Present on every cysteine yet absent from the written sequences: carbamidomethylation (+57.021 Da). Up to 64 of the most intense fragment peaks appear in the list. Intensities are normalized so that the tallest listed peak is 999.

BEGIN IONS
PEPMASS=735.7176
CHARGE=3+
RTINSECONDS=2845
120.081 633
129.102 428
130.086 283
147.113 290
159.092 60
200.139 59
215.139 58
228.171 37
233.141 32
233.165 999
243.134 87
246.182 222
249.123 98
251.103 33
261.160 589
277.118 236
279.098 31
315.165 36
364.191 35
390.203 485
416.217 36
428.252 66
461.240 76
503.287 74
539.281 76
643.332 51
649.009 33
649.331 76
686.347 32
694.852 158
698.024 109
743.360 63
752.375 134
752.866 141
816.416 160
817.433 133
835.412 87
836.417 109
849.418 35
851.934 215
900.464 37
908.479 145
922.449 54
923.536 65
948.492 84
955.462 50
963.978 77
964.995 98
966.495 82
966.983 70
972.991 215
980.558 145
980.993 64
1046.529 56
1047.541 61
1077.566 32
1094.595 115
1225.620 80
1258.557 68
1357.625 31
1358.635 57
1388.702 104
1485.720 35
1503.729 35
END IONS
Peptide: LFELAKDYMNGTGRYTVVK, 0.99
PTMs: none
Elemental formula: C100H157N25O29S
Monoisotopic mass: 2204.1300 Da
Share of listed intensity explained: 79%
Bond coverage: 12 of 18
Protein: Nicotinamide/nicotinic acid mononucleotide adenylyltransferase 1 (NMNAT1, Q9HAN9)
Position in protein: 27-45
Taxon: Homo sapiens
Neutral mass: 2204.131 Da
Stretches of unproven order: Y8-M9, T12-V17
Peak identities:
- F immonium, 120.081
- y1-H2O+, 129.102
- y1-NH3+, 130.086
- y1+, 147.113
- int(AK), 200.139
- y4-NH3++, 215.139
- y2-H2O+, 228.171
- a2+, 233.165
- int(EL), 243.134
- y2+, 246.182
- int(FE-CO), 249.123
- int(DY-CO), 251.103
- b2+, 261.160
- int(FE), 277.118
- int(DY), 279.098
- int(AKD), 315.165
- b3+, 390.203
- int(LAKD), 428.252
- int(FELA), 461.240
- b4+, 503.287
- y12-NH3++, 686.347
- y12++, 694.852
- y18+++, 698.024
- y13-H2O++, 743.360
- y13++, 752.375
- y14++, 816.416
- y15++, 851.934
- y16++, 908.479
- b16-NH3++, 922.449
- y8+, 923.536
- y17++, 972.991
- y9+, 980.558
- y18++, 1046.529
- y10-NH3+, 1077.566
- y10+, 1094.595
- y12+, 1388.702
- y13-H2O+, 1485.720
- y13+, 1503.729

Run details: The sample was obtained from Homo sapiens. Proteolytic enzyme: trypsin. The peptide ions were fragmented by HCD.